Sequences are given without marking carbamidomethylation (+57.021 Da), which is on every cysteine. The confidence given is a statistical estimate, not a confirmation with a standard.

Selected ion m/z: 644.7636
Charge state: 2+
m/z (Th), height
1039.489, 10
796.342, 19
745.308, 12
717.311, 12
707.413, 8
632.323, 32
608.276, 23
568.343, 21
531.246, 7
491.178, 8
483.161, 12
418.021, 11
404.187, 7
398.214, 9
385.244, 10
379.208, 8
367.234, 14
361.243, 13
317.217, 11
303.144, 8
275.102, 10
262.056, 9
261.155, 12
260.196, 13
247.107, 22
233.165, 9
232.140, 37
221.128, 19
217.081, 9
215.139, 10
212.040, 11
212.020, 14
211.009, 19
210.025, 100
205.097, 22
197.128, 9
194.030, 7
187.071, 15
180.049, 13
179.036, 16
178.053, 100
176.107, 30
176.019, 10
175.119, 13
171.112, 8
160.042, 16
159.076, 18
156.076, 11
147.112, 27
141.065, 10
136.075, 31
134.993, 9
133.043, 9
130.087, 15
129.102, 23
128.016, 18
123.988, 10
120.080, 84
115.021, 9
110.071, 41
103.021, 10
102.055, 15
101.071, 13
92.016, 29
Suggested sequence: FGAGCGMGFGDGR [secure]
Mods: only the fixed ones
Formula: C53H77N17O17S2
Error: +0.1 ppm
Intensity explained: 18%
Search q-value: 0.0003
Measured neutral mass: 1287.513 Da
Residues the ladder does not order: F1-G2, A3-C5, G6-M7, G8-F9, G10-D11
Marked peaks: 120.080 = F immonium, 133.043 = C(cam) immonium, 175.119 = y1, 205.097 = b2, 232.140 = y2, 404.187 = y4, 608.276 = y6, 796.342 = y8

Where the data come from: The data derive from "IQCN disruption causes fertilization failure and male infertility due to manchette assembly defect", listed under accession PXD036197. Biological source: Mus musculus. Testis lysates immunoprecipitated with calmodulin 1/2/3 antibody cross-linked to Protein A/G magnetic beads; eluents analysed by nanoLC-MS/MS on Q Exactive HF(-X), HCD; MaxQuant LFQ. Recorded for this sample: strain: C57BL/6J; material: testis; time: 8 weeks of age; extract: calmodulin immunoprecipitation eluate. Protein cleavage by trypsin. Source instrument: Q Exactive HF. Processing: isotope clusters collapsed and converted to charge 1; other peaks left as measured.